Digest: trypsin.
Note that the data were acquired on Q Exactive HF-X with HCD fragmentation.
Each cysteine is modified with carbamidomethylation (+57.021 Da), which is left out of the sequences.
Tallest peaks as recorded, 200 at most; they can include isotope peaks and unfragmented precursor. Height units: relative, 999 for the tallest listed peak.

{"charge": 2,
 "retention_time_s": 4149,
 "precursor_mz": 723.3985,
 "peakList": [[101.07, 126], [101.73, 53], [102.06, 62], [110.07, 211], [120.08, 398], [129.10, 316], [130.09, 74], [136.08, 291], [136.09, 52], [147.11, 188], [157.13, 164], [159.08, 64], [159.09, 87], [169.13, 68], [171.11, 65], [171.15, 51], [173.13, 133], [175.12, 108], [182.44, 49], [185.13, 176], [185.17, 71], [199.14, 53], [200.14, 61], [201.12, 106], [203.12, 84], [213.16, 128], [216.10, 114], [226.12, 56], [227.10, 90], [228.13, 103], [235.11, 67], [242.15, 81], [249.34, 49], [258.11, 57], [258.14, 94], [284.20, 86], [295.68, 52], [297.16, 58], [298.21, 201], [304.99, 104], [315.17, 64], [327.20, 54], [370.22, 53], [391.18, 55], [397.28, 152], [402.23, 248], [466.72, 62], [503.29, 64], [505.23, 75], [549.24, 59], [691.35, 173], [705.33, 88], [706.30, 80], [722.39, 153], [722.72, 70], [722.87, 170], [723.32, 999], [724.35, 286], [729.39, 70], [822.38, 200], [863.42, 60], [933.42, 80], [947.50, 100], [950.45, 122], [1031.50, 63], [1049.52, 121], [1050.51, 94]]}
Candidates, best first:
1. AIIVVQMGMTPSAK 0.99
Formula: C63H112N16O18S2
Calculated mass: 1444.7782 Da
Precursor error: +2.9 ppm
Explained intensity: 33%
Bond coverage: 9 of 13
Observed mass: 1444.782 Da
Order not shown by the fragments: A1-I2, G8-M9, P11-A13
Fragment ions: 147.11 = y1 +K, 402.23 = y4 +PSA, 503.29 = y5 +T, 691.35 = y7 +GM, 822.38 = y8 +M, 950.45 = y9 +Q, 1049.52 = y10 +V, 185.13 = b2 +AI, 298.21 = b3 +I, 397.28 = b4 +V, 129.10 = y1-H2O, 130.09 = y1-NH3, 200.14 = y2-H2O, 201.12 = y2-NH3, 933.42 = y9-NH3, 466.72 = y9-H2O++, 1031.50 = y10-H2O, 157.13 = a2, 327.20 = internal VVQ, 101.07 = Q immonium